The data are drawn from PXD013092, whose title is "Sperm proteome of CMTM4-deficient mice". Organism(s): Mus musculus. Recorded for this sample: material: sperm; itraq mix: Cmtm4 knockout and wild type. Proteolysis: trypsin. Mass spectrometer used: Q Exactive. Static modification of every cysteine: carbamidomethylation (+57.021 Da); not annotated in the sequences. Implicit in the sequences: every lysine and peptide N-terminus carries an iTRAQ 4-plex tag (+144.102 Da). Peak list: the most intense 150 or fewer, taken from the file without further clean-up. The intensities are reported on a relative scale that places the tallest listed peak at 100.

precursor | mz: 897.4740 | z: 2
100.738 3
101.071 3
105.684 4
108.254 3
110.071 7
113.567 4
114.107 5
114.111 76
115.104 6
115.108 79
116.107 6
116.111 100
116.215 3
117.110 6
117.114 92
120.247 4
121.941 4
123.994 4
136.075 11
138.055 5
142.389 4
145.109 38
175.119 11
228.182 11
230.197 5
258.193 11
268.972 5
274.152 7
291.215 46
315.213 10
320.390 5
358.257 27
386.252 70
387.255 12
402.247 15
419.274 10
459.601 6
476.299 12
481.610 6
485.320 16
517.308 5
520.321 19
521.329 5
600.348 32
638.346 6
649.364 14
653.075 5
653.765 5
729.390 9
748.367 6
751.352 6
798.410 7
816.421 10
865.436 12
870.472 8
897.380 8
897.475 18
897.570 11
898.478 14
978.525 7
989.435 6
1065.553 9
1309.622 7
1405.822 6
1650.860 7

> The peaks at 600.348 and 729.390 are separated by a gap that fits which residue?
Gap of 129.042 observed, consistent with residue mass 129.043 for glutamate (E).

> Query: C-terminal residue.
Residue: lysine (K).

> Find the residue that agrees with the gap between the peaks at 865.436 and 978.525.
Delta = 113.089; match: leucine or isoleucine (L/I) (residue mass 113.084).

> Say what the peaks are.
291.22 = y1 +K | 419.27 = y2 +Q | 520.32 = y3 +T | 649.36 = y4 +E | 865.44 = y6 +SE | 978.53 = y7 +L | 1065.55 = y8 +S | 1309.62 = y10 +DE | 258.19 = b1 +L | 315.21 = b2 +G | 386.25 = b3 +A | 485.32 = b4 +V | 600.35 = b5 +D | 729.39 = b6 +E | 816.42 = b7 +S | 402.25 = y2-NH3 | 798.41 = b7-H2O | 230.20 = a1 | 358.26 = a3 | 897.48 = parent++ | 101.07 = imm(Q) | 145.11 = whole tag | 114.11 = reporter | 114.11 = reporter | 115.10 = reporter | 115.11 = reporter | 116.11 = reporter | 116.11 = reporter | 117.11 = reporter | 117.11 = reporter | 387.26 = b3 isotope | 521.33 = y3 isotope

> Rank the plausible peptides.
LGAVDESLSEETQK [near certain]

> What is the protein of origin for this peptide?
ERO1-like protein alpha (Ero1a, Q8R180), residues 136 to 149.

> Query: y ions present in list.
y1, y2, y3, y4, y6, y7, y8 and y10.

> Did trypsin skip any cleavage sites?
Missed cleavages: none.